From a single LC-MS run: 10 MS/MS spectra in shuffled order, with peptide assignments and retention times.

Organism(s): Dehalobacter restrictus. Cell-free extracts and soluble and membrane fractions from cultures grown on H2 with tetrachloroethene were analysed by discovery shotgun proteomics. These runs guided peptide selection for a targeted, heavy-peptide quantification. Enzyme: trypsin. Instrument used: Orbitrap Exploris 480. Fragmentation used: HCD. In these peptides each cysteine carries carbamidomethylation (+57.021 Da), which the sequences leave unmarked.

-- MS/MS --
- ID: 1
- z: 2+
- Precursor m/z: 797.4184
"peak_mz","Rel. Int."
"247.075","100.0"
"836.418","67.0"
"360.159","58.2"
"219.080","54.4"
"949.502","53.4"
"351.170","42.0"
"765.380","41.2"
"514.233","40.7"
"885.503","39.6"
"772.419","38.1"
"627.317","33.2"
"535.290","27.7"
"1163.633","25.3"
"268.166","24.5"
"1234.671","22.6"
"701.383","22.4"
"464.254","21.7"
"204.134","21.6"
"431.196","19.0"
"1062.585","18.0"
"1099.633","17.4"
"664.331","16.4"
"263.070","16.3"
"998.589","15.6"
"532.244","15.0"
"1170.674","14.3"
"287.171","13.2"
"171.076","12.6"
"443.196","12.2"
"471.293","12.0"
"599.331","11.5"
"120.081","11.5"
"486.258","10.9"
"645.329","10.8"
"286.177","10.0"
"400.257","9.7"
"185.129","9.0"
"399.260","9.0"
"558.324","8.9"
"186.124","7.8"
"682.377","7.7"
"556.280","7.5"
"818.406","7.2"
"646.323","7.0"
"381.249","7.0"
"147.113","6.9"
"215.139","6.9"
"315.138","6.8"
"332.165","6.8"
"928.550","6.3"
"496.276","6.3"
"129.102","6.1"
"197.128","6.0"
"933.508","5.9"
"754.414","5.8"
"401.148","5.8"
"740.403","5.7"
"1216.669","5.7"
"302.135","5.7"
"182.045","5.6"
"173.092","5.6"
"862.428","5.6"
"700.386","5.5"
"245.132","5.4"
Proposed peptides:
1. DMIATLLATEALM[Oxidation]GK	99%
Identified fragments:
mz,ion
247.075,b2
836.418,y8
360.159,b3
219.080,a2
949.502,y9
351.170,y3
765.380,y7
514.233,b5-H2O
885.503,y9-CH4SO
772.419,y8-CH4SO
627.317,b6-H2O
535.290,y5
1163.633,y11
268.166,int(IAT-H2O)
1234.671,y12
701.383,y7-CH4SO
464.254,y4
204.134,y2
431.196,b4
1062.585,y10
1099.633,y11-CH4SO
664.331,y6
998.589,y10-CH4SO
532.244,b5
1170.674,y12-CH4SO
287.171,y3-CH4SO
471.293,y5-CH4SO
645.329,b6
286.177,int(IAT)
400.257,y4-CH4SO
185.129,int(IA)
399.260,int(IATL)
186.124,y2-H2O
818.406,y8-H2O
646.323,y6-H2O
147.113,y1
215.139,int(TL)
332.165,a3
129.102,y1-H2O
197.128,int(TL-H2O)
740.403,b7-H2O
1216.669,y12-H2O
302.135,int(ATE)
173.092,int(AT)
245.132,int(MI)
Retention time: 75.4 min

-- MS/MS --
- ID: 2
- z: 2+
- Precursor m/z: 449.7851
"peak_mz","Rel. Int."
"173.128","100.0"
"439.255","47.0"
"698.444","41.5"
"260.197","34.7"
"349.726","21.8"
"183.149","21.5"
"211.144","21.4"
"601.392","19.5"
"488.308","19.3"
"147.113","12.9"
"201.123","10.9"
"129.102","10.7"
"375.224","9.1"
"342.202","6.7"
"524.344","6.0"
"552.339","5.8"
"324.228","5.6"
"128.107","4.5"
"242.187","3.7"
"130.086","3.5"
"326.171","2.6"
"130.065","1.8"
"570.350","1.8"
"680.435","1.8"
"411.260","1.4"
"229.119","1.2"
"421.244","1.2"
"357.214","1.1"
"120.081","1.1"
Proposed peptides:
1. SIPLLDLK	99%
Identified fragments:
mz,ion
173.128,a2
439.255,int(PLLD)
698.444,y6
260.197,y2
349.726,y6^2+
183.149,int(IP-CO)
211.144,int(IP)
601.392,y5
488.308,y4
147.113,y1
201.123,b2
129.102,y1-H2O
375.224,y3
342.202,int(LLD)
524.344,b5
552.339,int(PLLDL)
324.228,int(IPL)
242.187,y2-H2O
130.086,y1-NH3
680.435,y6-H2O
411.260,b4
229.119,int(LD)
357.214,y3-H2O
Retention time: 65.3 min

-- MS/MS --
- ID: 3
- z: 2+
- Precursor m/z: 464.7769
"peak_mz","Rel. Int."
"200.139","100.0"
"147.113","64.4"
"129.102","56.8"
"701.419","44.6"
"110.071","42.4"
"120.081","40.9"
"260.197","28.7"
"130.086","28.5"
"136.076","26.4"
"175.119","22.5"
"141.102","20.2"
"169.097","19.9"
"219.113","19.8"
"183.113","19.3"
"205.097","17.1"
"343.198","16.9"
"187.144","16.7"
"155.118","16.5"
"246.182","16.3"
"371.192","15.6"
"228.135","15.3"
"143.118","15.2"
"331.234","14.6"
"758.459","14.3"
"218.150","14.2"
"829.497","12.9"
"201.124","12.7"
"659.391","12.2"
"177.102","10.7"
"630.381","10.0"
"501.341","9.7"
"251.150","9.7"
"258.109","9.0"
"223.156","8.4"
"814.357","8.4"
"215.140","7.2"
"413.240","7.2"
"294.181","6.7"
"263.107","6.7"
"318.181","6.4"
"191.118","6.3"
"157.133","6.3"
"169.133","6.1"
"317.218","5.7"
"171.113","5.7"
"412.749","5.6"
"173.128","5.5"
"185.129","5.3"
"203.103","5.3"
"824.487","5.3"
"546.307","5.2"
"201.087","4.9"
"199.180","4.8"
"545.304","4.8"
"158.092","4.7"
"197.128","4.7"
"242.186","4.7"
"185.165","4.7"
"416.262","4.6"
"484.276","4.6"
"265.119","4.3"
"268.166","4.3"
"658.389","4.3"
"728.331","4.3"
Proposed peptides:
1. NIAEGIIAK	99%
Identified fragments:
mz,ion
200.139,a2
147.113,y1
129.102,y1-H2O
701.419,y7
130.086,y1-NH3
371.192,int(IAEG)
228.135,b2
331.234,y3
218.150,y2
201.124,y2-NH3
630.381,y6
501.341,y5
258.109,int(AEG)
413.240,int(EGII)
Retention time: 51.8 min

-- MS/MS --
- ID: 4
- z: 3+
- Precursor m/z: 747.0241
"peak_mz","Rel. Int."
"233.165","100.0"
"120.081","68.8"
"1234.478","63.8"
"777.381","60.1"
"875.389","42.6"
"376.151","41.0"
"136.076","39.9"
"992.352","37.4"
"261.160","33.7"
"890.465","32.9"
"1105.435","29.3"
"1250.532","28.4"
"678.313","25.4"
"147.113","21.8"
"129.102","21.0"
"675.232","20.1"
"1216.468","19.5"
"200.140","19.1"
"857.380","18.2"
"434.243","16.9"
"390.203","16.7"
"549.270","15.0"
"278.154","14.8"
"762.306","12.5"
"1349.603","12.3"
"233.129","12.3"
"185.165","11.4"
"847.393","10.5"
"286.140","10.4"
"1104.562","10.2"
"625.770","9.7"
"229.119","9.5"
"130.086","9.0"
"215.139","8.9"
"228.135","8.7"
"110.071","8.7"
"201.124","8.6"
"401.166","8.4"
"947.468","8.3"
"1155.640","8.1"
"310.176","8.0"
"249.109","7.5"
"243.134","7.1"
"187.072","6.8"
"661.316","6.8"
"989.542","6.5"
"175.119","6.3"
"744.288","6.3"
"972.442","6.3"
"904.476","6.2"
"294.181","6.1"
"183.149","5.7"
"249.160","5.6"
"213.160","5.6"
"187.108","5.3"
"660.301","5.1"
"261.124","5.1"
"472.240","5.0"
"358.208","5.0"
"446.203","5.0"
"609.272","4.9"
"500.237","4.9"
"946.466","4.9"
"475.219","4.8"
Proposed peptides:
1. YDSTHGTLPYDVIVEDGVMK	99%
Identified fragments:
mz,ion
777.381,y7
875.389,b8
376.151,int(PYD)
136.076,Imm-Y
890.465,y8
1250.532,b11
678.313,y6
147.113,y1
129.102,y1-H2O
857.380,b8-H2O
434.243,y4
549.270,y5
278.154,y2
762.306,b7
1349.603,b12
847.393,a8
1104.562,y10
625.770,b11^2+
130.086,y1-NH3
110.071,Imm-H
401.166,int(VEDG)
989.542,y9
744.288,b7-H2O
972.442,b9
660.301,y6-H2O
261.124,y2-NH3
475.219,int(PYDV)
Retention time: 64.9 min

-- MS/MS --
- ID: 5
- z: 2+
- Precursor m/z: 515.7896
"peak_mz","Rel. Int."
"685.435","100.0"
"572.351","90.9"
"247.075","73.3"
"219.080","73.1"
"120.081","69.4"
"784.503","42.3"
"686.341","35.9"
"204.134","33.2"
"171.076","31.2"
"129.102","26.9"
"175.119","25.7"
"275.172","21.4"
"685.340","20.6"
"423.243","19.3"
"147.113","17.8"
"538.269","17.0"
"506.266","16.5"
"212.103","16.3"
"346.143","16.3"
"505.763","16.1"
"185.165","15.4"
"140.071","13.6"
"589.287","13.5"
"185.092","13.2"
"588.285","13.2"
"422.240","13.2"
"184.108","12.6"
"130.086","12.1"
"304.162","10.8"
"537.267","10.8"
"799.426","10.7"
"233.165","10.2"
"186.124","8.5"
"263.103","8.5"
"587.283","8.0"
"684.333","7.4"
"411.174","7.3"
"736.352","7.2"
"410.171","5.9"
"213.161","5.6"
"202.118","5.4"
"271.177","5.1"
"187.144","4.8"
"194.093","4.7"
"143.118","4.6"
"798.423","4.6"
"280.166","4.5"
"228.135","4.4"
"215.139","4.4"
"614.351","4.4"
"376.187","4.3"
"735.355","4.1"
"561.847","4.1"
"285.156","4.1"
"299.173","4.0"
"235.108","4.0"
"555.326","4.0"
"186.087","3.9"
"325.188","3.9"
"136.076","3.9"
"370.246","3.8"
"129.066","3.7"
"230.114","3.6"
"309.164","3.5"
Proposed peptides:
1. DMVIGQVLR	95%
Identified fragments:
mz,ion
685.435,y6
572.351,y5
247.075,b2
219.080,a2
784.503,y7
175.119,y1
346.143,b3
185.165,int(VI-CO)
213.161,int(VI)
271.177,y2-NH3
228.135,int(QV)
285.156,int(GQV)
299.173,int(IGQ)
555.326,y5-NH3
186.087,int(GQ)
370.246,y3-NH3
Retention time: 61.4 min

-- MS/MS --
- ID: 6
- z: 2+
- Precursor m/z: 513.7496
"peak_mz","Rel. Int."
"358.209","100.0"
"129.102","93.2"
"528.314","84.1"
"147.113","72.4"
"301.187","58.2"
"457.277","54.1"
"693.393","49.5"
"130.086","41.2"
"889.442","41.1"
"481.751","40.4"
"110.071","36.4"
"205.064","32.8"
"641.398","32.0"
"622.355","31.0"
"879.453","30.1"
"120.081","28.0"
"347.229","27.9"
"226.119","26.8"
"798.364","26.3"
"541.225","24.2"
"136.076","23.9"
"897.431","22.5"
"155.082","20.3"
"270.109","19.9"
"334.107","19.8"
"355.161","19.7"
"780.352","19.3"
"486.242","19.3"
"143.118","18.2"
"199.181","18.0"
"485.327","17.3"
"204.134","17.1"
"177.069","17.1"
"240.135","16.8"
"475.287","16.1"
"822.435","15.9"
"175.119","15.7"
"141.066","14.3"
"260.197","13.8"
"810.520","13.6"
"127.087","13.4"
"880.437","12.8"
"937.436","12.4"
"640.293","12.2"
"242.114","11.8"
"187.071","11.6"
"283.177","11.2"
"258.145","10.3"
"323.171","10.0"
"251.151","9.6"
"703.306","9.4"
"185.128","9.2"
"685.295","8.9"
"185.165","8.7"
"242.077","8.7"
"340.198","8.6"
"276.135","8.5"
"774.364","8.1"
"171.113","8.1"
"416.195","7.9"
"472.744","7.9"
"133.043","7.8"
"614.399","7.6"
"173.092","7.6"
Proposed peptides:
1. M[Oxidation]GEAFQSIK	99%
Identified fragments:
mz,ion
129.102,y1-H2O
147.113,y1
457.277,y4-H2O
693.393,y6
130.086,y1-NH3
481.751,prec-CH4SO^2+
205.064,b2
622.355,y5
879.453,y8
120.081,Imm-F
347.229,y3
270.109,b3-CH4SO
334.107,b3
177.069,a2
475.287,y4
822.435,y7
141.066,b2-CH4SO
260.197,y2
703.306,b7-CH4SO
Another precursor seems to contribute: EKPQEGEVIAVGPGK/3 at m/z 513.28, with y2 204.134, b2 258.145, y3 301.187, y4 358.209, y6 528.314, y7 641.398, b7 798.364, b8 897.431
Retention time: 45.8 min

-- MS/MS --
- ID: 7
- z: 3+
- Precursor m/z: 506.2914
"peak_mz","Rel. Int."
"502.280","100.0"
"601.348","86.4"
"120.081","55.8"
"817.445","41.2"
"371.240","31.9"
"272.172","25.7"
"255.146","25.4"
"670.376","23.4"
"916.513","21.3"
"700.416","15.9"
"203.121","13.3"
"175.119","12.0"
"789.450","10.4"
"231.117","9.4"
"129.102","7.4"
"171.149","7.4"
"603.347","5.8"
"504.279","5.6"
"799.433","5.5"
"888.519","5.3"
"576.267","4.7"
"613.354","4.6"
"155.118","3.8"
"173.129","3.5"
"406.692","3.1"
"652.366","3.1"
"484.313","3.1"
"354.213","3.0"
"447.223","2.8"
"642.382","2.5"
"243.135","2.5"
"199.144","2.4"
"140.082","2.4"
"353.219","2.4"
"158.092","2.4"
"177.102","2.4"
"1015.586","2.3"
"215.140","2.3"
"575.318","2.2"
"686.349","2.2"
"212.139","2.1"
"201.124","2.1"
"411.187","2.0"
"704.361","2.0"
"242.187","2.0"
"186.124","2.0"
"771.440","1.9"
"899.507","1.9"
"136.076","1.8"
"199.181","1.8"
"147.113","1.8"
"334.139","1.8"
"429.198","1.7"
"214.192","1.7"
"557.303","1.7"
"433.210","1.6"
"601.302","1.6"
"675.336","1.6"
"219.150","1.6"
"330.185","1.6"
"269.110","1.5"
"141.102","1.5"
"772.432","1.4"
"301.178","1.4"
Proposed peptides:
1. KLELEGFVVMVPR	99%
Identified fragments:
mz,ion
502.280,y4
601.348,y5
120.081,Imm-F
817.445,b7
371.240,y3
272.172,y2
255.146,y2-NH3
670.376,b6
916.513,b8
700.416,y6
203.121,int(VM-CO)
175.119,y1
789.450,a7
231.117,int(VM)
171.149,int(VV-CO)
799.433,b7-H2O
888.519,a8
613.354,b5
652.366,b6-H2O
484.313,b4
354.213,y3-NH3
447.223,int(LEGF)
642.382,a6
243.135,int(LE)
199.144,int(VV)
353.219,b3-H2O
158.092,y1-NH3
1015.586,b9
215.140,int(LE-CO)
242.187,b2
186.124,y3^2+
334.139,int(EGF)
429.198,int(ELEG)
214.192,a2
433.210,int(EGFV)
330.185,int(VVM)
301.178,y5^2+
Retention time: 68.4 min

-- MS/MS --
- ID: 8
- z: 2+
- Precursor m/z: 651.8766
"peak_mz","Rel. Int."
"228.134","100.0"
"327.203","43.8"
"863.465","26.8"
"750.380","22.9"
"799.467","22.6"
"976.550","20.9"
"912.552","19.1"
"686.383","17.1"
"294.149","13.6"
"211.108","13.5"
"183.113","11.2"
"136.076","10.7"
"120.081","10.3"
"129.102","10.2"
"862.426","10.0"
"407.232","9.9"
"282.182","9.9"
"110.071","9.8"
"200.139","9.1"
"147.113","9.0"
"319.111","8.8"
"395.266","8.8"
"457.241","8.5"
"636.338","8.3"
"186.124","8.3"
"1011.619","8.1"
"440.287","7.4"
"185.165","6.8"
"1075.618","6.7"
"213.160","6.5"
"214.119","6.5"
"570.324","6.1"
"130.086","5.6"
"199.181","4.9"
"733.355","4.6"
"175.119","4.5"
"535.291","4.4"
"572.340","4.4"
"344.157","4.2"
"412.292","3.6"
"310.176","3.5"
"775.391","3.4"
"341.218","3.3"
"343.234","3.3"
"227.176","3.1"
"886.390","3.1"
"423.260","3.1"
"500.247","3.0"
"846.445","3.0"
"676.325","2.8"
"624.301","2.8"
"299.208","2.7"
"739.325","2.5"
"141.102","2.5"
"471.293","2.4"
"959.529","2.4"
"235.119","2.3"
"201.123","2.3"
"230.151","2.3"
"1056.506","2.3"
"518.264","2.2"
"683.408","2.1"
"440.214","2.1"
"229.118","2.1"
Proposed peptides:
1. LNVLINTQIM[Oxidation]K	99%
Identified fragments:
mz,ion
228.134,b2
327.203,b3
863.465,y7
750.380,y6
799.467,y7-CH4SO
976.550,y8
912.552,y8-CH4SO
686.383,y6-CH4SO
294.149,y2
211.108,b2-NH3
129.102,y1-H2O
407.232,y3
200.139,a2
147.113,y1
457.241,int(INTQ)
636.338,y5
186.124,int(NV-CO)
1011.619,y9-CH4SO
440.287,b4
185.165,int(VL-CO)
1075.618,y9
213.160,int(VL)
214.119,int(NV)
130.086,y1-NH3
199.181,int(LI-CO)
733.355,y6-NH3
535.291,y4
572.340,y5-CH4SO
344.157,int(NTQ)
412.292,a4
310.176,b3-NH3
341.218,int(LIN)
343.234,y3-CH4SO
227.176,int(LI)
423.260,b4-NH3
846.445,y7-NH3
299.208,a3
471.293,y4-CH4SO
959.529,y8-NH3
230.151,y2-CH4SO
518.264,y4-NH3
Retention time: 58.7 min

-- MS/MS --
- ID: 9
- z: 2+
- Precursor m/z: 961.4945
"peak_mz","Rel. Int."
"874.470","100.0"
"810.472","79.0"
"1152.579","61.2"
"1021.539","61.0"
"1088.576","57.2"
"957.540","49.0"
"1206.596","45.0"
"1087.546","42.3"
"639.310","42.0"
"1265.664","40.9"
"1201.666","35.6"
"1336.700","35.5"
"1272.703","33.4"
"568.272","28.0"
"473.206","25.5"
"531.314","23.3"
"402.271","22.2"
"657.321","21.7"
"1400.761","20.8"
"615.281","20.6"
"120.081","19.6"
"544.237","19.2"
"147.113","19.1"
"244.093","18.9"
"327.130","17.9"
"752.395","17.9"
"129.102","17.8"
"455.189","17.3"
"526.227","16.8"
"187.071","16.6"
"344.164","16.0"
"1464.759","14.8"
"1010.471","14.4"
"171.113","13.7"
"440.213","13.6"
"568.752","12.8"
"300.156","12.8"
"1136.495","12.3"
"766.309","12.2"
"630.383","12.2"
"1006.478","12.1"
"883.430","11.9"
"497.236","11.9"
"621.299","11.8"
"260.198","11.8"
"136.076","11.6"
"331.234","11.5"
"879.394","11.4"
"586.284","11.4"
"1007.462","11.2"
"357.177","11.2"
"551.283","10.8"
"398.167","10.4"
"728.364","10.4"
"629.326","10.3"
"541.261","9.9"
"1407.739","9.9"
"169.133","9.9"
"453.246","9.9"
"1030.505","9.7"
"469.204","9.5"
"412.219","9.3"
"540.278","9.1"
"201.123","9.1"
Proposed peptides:
1. LGEGTGAALMFPM[Oxidation]VEAALK	99%
Identified fragments:
mz,ion
874.470,y8
810.472,y8-CH4SO
1152.579,y10
1021.539,y9
1088.576,y10-CH4SO
957.540,y9-CH4SO
639.310,b8-H2O
1265.664,y11
1201.666,y11-CH4SO
1336.700,y12
1272.703,y12-CH4SO
568.272,b7-H2O
473.206,int(PM[Oxidation]VE)
531.314,y5
402.271,y4
657.321,b8
1400.761,y14-CH4SO
615.281,int(PM[Oxidation]VEAA)
120.081,Imm-F
147.113,y1
244.093,int(GEG)
752.395,b9-H2O
129.102,y1-H2O
187.071,int(GE)
344.164,int(PM[Oxidation]V)
1464.759,y14
171.113,b2
440.213,b5-H2O
300.156,b3
630.383,y6
883.430,b10-H2O
497.236,b6-H2O
260.198,y2
331.234,y3
586.284,b7
357.177,b4
629.326,a8
1407.739,y13
1030.505,b11-H2O
Retention time: 72.0 min

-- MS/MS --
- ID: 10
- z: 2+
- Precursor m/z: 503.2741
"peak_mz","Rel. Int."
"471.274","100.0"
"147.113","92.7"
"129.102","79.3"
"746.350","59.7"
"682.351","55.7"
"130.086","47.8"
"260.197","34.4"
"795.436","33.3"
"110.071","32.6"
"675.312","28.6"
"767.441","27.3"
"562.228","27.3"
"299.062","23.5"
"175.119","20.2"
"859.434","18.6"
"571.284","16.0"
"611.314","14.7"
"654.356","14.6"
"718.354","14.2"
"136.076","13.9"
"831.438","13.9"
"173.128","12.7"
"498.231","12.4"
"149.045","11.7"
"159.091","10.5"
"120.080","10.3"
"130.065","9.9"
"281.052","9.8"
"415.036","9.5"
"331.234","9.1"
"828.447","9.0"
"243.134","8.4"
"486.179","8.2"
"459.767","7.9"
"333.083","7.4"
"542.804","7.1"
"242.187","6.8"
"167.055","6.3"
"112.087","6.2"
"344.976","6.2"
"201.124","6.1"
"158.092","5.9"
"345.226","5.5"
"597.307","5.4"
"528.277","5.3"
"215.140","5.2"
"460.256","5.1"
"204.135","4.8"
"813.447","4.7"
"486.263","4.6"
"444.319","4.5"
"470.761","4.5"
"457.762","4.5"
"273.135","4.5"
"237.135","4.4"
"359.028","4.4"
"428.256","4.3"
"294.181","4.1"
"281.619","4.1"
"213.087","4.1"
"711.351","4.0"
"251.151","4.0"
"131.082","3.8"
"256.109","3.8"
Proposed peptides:
1. RM[Oxidation]EEIALK	99%
Identified fragments:
mz,ion
471.274,prec-CH4SO^2+
147.113,y1
129.102,y1-H2O
746.350,b6
682.351,b6-CH4SO
130.086,y1-NH3
260.197,y2
795.436,b7-CH4SO
675.312,b5
562.228,b4
859.434,b7
611.314,b5-CH4SO
718.354,a6
831.438,a7
498.231,b4-CH4SO
331.234,y3
242.187,y2-H2O
112.087,Imm-R-NH3
444.319,y4
281.619,b4^2+
Retention time: 40.8 min